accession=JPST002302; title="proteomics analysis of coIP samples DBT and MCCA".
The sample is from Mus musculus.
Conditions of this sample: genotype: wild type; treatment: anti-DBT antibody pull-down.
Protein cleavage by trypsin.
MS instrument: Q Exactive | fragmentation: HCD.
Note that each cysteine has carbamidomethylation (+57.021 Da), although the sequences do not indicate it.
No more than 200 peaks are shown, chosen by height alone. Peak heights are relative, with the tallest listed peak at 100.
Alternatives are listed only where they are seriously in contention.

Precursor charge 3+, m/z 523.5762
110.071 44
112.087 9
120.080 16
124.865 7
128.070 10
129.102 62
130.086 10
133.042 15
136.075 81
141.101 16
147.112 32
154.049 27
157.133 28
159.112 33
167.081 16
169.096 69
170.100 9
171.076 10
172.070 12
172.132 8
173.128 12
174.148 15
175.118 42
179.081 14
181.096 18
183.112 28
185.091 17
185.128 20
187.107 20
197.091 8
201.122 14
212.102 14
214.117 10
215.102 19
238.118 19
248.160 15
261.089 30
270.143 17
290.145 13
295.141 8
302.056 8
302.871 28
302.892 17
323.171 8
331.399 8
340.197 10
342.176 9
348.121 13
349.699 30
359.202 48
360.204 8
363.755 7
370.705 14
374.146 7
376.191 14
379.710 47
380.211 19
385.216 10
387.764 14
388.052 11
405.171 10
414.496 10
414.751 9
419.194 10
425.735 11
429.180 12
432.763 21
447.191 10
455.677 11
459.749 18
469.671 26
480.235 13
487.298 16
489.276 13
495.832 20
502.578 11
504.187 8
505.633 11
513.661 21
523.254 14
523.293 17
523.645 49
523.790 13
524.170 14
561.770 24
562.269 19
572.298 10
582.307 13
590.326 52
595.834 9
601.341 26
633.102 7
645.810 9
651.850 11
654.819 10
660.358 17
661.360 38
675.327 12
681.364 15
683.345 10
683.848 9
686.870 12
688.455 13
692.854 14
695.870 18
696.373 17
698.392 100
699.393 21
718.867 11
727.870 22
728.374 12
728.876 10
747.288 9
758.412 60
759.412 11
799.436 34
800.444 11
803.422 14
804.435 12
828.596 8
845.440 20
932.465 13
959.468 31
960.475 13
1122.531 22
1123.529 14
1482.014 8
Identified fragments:
175.118 y1
359.202 y3
487.298 y4
601.341 y5
698.392 y6
349.699 y6++
799.436 y7
959.468 y8
480.235 y8++
1122.531 y9
561.770 y9++
654.819 y11++
261.089 b2
348.121 b3
447.191 b4
342.176 y3-NH3
681.364 y6-NH3
645.810 y11-H2O++
429.180 b4-H2O
419.194 a4
340.197 int(PNK)
112.087 Imm-R-NH3
133.042 Imm-C(cam)
136.075 Imm-Y
360.204 y3 M+1
562.269 y9++ M+1
699.393 y6 M+1
800.444 y7 M+1
960.475 y8 M+1
1123.529 y9 M+1
Hits:
1. (+42.01)-SMSVYCTPNKPSR (moderate, 80%)